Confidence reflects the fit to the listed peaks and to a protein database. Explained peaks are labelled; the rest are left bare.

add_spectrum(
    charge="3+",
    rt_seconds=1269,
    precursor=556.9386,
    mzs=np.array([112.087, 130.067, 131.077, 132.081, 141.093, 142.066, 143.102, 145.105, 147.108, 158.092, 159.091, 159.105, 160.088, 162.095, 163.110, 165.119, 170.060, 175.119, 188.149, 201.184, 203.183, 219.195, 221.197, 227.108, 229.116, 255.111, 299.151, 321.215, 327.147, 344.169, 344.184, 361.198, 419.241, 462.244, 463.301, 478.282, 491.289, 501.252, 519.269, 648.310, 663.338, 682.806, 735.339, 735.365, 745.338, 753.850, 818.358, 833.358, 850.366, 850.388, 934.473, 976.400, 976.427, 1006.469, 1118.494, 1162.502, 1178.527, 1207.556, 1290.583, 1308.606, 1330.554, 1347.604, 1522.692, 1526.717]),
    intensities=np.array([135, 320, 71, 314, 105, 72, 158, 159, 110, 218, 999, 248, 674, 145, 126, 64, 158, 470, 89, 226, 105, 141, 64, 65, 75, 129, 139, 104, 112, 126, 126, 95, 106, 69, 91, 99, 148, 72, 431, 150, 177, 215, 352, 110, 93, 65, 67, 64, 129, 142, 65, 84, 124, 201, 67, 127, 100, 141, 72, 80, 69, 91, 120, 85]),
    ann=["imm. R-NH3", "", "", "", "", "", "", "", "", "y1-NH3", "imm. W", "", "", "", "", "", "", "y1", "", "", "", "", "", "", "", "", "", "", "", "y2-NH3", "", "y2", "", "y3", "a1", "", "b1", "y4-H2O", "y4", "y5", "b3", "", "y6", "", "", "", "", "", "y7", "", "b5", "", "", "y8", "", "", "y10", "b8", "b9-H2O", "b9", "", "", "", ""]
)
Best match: (+304.21)-WGDRDSEGTWR (confident)
PTMs: an iTRAQ 8-plex tag on the N-terminus
Molecular formula: C65[13C]7H105N22[15N]O23
Precursor mass error: -1.1 ppm
Explained intensity: 43%
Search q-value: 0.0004
Protein: Eukaryotic translation initiation factor 3 subunit A (Eif3a, P23116)
Residues whose order the peaks leave open: G2-D3

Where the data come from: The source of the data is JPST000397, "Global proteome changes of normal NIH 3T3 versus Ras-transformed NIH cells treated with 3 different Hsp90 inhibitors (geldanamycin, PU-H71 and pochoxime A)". The specimen is from Mus musculus. Sample conditions: material: cultured fibroblast cells; time: 24 h treatment; medium: DMEM with 10% fetal bovine serum; mixed in run: normal NIH-3T3 and Ras-transformed NIH-3T3 cells treated with vehicle (DMSO), geldanamycin, PU-H71 or pochoxime A. Digestion: trypsin. Acquired on TripleTOF 5600.